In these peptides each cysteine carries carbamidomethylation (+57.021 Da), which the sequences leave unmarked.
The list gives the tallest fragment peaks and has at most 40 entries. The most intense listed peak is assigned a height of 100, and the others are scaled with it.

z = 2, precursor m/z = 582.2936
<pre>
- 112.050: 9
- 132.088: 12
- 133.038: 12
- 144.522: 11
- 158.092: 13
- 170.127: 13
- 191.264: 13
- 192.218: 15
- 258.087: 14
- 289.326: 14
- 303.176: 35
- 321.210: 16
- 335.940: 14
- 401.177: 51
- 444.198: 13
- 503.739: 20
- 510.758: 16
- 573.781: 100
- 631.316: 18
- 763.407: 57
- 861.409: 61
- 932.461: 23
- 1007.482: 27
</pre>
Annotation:
  303.176 y3
  763.407 y7
  1007.482 y9
  401.177 b3
  861.409 b7
  932.461 b8
  158.092 y1-NH3
  573.781 precursor-NH3^2+
Sequence: REDIAFEAGR [highly likely, 90%]
Modifications: none | Calculated monoisotopic mass: 1162.5731 Da | Backbone bonds with an ion: 4 of 9 | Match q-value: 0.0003 | Measured neutral mass: 1162.573 Da

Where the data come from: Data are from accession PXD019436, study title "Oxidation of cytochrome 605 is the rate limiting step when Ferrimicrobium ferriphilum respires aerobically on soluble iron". Species: Ferrimicrobium acidiphilum DSM 19497. Recorded for this sample: strain: DSM 19497; material: cells. The peptides come from proteins digested with trypsin. MS2 spectra: HCD, acquired on Orbitrap Fusion.